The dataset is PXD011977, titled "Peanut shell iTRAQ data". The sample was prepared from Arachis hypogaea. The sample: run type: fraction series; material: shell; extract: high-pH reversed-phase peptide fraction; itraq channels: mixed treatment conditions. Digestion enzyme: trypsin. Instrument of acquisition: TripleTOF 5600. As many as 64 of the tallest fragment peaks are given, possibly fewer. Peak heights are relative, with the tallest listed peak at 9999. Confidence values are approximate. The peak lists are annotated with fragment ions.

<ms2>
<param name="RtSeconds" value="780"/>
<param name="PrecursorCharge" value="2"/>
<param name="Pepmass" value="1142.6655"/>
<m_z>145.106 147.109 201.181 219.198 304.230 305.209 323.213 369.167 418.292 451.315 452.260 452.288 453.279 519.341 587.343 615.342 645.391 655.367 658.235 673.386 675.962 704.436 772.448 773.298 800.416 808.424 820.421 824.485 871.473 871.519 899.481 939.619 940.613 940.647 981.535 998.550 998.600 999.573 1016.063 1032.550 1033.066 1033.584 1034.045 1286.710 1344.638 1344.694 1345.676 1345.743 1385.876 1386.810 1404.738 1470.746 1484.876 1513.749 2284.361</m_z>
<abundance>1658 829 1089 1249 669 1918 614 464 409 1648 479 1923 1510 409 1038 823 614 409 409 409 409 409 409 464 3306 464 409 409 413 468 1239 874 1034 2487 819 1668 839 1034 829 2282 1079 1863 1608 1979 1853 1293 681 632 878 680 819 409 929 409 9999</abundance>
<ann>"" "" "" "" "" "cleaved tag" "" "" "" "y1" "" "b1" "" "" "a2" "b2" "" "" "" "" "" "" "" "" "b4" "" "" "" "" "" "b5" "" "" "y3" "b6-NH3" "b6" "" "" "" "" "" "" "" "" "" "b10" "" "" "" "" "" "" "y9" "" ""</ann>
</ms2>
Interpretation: [iTRAQ8plex]-FYGQVVSGSDGK[iTRAQ8plex]K[iTRAQ8plex]
Probability: 0.99
Modified residues: an iTRAQ 8-plex tag on the N-terminus, an iTRAQ 8-plex tag on K12 and an iTRAQ 8-plex tag on K13; Chemical formula: C82[13C]21H166N25[15N]3O29; Precursor mass error: +7.6 ppm; Explained intensity: 30%; Species: Arachis hypogaea; Order taken from the database: G3-Q4, S7-D10, G11-K12